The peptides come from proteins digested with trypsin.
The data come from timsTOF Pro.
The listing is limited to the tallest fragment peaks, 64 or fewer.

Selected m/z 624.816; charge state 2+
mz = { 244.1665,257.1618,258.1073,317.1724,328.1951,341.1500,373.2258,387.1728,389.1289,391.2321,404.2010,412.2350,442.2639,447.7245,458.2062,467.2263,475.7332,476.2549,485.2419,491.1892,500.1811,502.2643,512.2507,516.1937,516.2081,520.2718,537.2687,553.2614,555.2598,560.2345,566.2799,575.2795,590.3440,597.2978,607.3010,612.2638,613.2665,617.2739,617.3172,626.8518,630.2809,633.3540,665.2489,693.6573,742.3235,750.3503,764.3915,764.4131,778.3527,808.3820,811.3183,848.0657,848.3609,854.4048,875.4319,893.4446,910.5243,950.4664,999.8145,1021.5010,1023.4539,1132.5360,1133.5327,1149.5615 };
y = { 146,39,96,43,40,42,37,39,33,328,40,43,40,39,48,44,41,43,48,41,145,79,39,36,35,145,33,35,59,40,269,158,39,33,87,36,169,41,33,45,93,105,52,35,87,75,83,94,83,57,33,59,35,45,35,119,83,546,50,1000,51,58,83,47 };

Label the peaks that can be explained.
y2 +PK (244.1665) | y3 +F (391.2321) | y4 +E (520.2718) | y5 +L (633.3540) | y6 +M (764.3915) | y7 +E (893.4446) | y8 +G (950.4664) | y8(2+) (475.7332) | y9 +A (1021.5010) | y10 +Q (1149.5615) | y10(2+) (575.2795) | b5 (485.2419) | y4-H2O (502.2643) | y7-H2O (875.4319) | y10-NH3 (1132.5360) | y10-H2O(2+) (566.2799) | b5-H2O (467.2263) | int. AGE (258.1073)

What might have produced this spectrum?
VQAGEMLEFPK (almost certain, 99%)

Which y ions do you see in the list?
y2, y3, y4, y5, y6, y7, y8, y9 and y10.

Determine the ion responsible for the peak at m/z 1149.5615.
Peak at m/z 1149.5615, assigned y10: the last 10 residues (QAGEMLEFPK), charge 1+.

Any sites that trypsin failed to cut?
No.

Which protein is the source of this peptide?
ATP synthase subunit alpha (atpA, B8H5I2), residues 47 to 57.